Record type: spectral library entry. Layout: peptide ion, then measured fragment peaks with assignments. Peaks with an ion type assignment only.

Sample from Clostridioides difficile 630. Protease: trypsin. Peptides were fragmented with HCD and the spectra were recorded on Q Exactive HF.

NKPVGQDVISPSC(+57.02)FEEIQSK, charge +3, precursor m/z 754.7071
129.102 82 y1-H2O
147.113 23 y1
157.098 29 internal VG
169.134 25 internal PV-CO
185.093 31 internal SP
197.128 11 internal PV
226.118 37 b2-NH3
234.145 38 y2
242.150 46 internal IQ
243.148 28 b2
344.194 18 y3-H2O
345.178 22 y3-NH3
362.205 30 y3
370.191 25 b7++
371.192 44 internal EIQ
382.208 23 internal PVGQ
475.286 37 y4
497.233 57 internal PVGQD
568.312 11 b11++
596.304 30 internal PVGQDV
604.331 25 y5
612.782 92 y10++
621.234 9 internal PSC(+57.02)FE
656.301 18 y11++
733.376 38 y6
739.373 86 b7
750.273 20 internal PSC(+57.02)FEE
838.444 100 b8
880.439 70 y7
951.527 28 b9
1038.561 28 b10
1040.474 36 y8
1127.504 60 y9
1224.556 90 y10
1311.593 58 y11
1424.672 19 y12
Est. probability: 99%